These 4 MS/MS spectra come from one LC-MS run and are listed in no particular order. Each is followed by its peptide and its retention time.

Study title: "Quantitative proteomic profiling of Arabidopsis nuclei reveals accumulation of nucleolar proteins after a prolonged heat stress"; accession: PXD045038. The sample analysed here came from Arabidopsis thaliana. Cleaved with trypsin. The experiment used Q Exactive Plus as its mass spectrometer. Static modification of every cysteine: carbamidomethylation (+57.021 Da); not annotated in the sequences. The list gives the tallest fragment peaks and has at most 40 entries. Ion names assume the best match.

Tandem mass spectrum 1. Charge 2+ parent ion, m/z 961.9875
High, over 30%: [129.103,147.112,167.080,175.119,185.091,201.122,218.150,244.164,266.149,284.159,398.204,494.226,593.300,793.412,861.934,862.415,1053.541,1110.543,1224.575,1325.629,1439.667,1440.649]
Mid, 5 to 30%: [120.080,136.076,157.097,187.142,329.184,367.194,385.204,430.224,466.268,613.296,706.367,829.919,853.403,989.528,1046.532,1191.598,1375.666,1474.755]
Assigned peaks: y1-H2O = 129.103 | immonium Y = 136.076 | y1 = 147.112 | internal SP-CO = 157.097 | internal SP-H2O = 167.080 | internal SP = 185.091 | b2 = 201.122 | y2 = 218.150 | internal PSV-H2O = 266.149 | internal PSV = 284.159 | y3-H2O = 329.184 | b4-H2O = 367.194 | b4 = 385.204 | internal PSVN = 398.204 | y4-CH4SO = 430.224 | b5-H2O = 466.268 | y4 = 494.226 | y5 = 593.300 | y6 = 706.367 | y7 = 793.412 | y16-CH4SO(2+) = 829.919 | b9-NH3 = 853.403 | y16(2+) = 861.934 | y9-CH4SO = 989.528 | y9 = 1053.541 | y10 = 1110.543 | y11 = 1224.575 | y12 = 1325.629 | y13 = 1439.667 | y14-CH4SO = 1474.755
First choice: LSPSVNTNGPYSLVM(+15.99)EAK 99%
RT: 35.7 min

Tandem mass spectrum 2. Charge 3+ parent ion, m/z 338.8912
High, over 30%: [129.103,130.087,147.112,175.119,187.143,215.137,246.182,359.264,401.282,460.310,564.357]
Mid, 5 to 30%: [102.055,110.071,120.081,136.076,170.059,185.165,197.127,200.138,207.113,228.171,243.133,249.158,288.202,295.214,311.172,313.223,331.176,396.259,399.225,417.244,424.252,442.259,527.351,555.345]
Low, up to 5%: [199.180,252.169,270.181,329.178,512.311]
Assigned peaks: immonium E = 102.055 | y1-H2O = 129.103 | y1-NH3 = 130.087 | y1 = 147.112 | b2 = 200.138 | y2-H2O = 228.171 | y2 = 246.182 | b3-H2O = 295.214 | b3 = 313.223 | y3 = 359.264 | b4-H2O = 424.252 | b4 = 442.259 | y4 = 460.310 | a5 = 527.351 | b5 = 555.345
First choice: AKIEITLVK 99%
RT: 27.6 min

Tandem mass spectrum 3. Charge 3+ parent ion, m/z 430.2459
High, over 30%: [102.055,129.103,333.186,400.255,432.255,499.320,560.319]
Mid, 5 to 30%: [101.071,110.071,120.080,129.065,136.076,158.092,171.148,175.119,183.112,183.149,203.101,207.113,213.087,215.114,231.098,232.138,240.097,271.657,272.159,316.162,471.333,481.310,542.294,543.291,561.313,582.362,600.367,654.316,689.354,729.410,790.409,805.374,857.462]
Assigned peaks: immonium Q = 101.071 | immonium E = 102.055 | y1-NH3 = 158.092 | y1 = 175.119 | internal TE-CO = 203.101 | internal TE-H2O = 213.087 | y2-NH3 = 215.114 | internal TE = 231.098 | y2 = 232.138 | y5-H2O(2+) = 271.657 | internal TAV = 272.159 | y3-NH3 = 316.162 | y3 = 333.186 | b4 = 400.255 | y4 = 432.255 | b5-H2O = 481.310 | b5 = 499.320 | y5-H2O = 542.294 | y5-NH3 = 543.291 | y5 = 560.319 | b6-H2O = 582.362 | b6 = 600.367 | y6 = 689.354 | b7 = 729.410 | y7 = 790.409 | b8 = 857.462
First choice: KTAVVTEQVTGR 99%
RT: 13.1 min

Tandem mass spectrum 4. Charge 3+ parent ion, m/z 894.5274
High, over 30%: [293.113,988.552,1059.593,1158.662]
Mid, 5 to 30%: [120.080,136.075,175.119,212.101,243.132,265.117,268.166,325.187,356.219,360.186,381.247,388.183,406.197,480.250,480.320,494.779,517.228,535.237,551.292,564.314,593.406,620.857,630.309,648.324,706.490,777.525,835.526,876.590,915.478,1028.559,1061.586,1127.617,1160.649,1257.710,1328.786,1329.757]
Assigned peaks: immonium F = 120.080 | immonium Y = 136.075 | y1 = 175.119 | internal PN = 212.101 | internal LE = 243.132 | a2 = 265.117 | internal PVA = 268.166 | b2 = 293.113 | internal PNL = 325.187 | internal LEL = 356.219 | internal LPVA = 381.247 | b3-H2O = 388.183 | b3 = 406.197 | y4 = 480.250 | internal PVALV = 480.320 | y9(2+) = 494.779 | b4-H2O = 517.228 | b4 = 535.237 | y5 = 551.292 | y12-NH3(2+) = 620.857 | b5-H2O = 630.309 | b5 = 648.324 | b8 = 915.478 | y9 = 988.552 | b9 = 1028.559 | y10 = 1059.593 | b10 = 1127.617 | y11 = 1158.662 | y12 = 1257.710 | y13 = 1328.786
First choice: EYLELPVALVLLAVVAPNLIAGTFR 99%
RT: 86.1 min